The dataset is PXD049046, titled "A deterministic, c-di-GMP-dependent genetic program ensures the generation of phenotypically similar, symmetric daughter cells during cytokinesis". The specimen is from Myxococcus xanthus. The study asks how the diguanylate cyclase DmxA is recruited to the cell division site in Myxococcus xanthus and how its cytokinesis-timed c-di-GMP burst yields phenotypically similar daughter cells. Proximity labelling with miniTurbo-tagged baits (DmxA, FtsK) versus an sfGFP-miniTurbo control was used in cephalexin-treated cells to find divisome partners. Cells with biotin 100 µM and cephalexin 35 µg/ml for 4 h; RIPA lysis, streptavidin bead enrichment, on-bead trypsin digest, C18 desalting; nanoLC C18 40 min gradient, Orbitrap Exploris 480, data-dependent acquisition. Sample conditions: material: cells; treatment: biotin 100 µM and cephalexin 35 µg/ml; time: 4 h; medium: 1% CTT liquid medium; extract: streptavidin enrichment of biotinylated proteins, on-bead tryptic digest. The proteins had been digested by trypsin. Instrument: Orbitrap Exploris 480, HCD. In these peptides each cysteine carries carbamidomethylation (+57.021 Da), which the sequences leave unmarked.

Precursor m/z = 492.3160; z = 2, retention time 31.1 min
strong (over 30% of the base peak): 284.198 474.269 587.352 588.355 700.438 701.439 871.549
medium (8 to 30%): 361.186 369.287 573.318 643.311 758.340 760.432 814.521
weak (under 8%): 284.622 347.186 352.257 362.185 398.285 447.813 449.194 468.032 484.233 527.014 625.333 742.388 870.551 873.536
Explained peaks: y3 = 361.19, y4 = 474.27, y5 = 587.35, y6 = 700.44, y8 = 870.55, b3 = 284.20
Top candidate: LGILLLDAR, probability 99%
Modifications: none; Theoretical neutral mass: 982.6175 Da; Precursor error: -0.1 ppm; Share of listed intensity explained: 34%; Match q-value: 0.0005; Observed mass: 982.617 Da